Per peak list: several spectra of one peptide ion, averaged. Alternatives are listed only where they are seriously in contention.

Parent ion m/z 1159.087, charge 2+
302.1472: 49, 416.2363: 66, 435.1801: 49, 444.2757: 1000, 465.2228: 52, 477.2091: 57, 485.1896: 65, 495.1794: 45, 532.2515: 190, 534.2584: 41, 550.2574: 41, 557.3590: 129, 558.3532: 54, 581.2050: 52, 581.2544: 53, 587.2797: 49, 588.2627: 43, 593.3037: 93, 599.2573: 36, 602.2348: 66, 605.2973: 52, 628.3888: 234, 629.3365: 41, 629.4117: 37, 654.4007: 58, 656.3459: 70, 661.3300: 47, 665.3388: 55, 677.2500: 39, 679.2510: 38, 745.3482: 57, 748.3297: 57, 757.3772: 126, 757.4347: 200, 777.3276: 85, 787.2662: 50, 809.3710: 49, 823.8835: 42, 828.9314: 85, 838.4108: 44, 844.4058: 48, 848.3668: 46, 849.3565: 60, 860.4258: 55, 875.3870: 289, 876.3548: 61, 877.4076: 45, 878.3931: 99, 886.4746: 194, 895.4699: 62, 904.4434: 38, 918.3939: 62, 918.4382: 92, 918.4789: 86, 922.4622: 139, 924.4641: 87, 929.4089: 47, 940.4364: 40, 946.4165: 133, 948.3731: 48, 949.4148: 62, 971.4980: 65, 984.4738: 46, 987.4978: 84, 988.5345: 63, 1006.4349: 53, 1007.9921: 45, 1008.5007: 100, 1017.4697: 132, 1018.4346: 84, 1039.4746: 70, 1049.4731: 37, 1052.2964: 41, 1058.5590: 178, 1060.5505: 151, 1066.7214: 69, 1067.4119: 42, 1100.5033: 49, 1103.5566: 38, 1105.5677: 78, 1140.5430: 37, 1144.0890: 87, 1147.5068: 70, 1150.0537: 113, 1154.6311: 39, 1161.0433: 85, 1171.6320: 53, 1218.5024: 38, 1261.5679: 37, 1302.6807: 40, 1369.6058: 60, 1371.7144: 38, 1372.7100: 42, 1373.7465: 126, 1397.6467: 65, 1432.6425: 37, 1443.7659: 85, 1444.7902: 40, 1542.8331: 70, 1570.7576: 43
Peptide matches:
1. VAMMVDEVAAEIATEEALPISK (confidence 0.99)
Modifications: none | Theoretical neutral mass: 2316.1593 Da | Intensity explained: 40% | Order not fixed by the main ion series: V1-M3, M4-V5, D6-V8, A13-T14, P19-K22
Interpreted peaks:
y4 444.2757
y5 +L 557.3590
y6 +A 628.3888
y7 +E 757.4347
y8 +E 886.4746
y10 +AT 1058.5590
y11 +I 1171.6320
y13 +AE 1371.7144
y19++ 1008.5007
b3 +VAM 302.1472
b5 +MV 532.2515
b8 +DEV 875.3870
b9 +A 946.4165
b10 +A 1017.4697
y11-NH3 1154.6311
a9 918.4382
parent-H2O++ 1150.0537
y5 isotope 558.3532
y13 isotope 1372.7100

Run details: The sample analysed here came from Zea mays. Which fragmentation method? CID.